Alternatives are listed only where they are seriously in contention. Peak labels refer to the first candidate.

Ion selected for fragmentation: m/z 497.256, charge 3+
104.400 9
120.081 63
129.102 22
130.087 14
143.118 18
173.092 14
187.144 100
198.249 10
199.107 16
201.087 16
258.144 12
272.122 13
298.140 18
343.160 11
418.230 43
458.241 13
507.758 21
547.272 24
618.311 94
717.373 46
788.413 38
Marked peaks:
120.081: imm. F
129.102: y1-H2O
130.087: y1-NH3
173.092: int(EA-CO)
187.144: a2
201.087: int(EA)
258.144: y2-H2O
272.122: int(AEA)
298.140: int(PEA)
343.160: int(AEAA)
418.230: y4
458.241: b5-H2O
507.758: y10 2+
547.272: y5
618.311: y6
717.373: y7
788.413: y8
Proposed sequence: TIGGFPEAVAEAAEK
Match confidence: strong, 90%
Modified residues: none
Elemental formula: C66H104N16O23
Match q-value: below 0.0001
Source protein: Arginine--tRNA ligase (argS, P46906)
Location: 478-492
Neutral mass: 1488.746 Da
Residues the ladder does not order: T1-F5, P6-E7, A12-K15

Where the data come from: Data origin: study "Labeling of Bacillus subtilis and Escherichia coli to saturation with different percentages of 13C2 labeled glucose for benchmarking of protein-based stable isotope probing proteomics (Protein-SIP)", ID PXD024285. Species in the dataset: Escherichia coli and Bacillus subtilis subsp. subtilis 6051-HGW. The sample: strain: ATCC 6051; material: cells; medium: Bacillus minimal medium with glucose; treatment: glucose-2-13C labeling; dose: 0% 13C2 glucose (natural abundance). Protease: trypsin. Precursors were fragmented using HCD; instrument: Q Exactive Plus.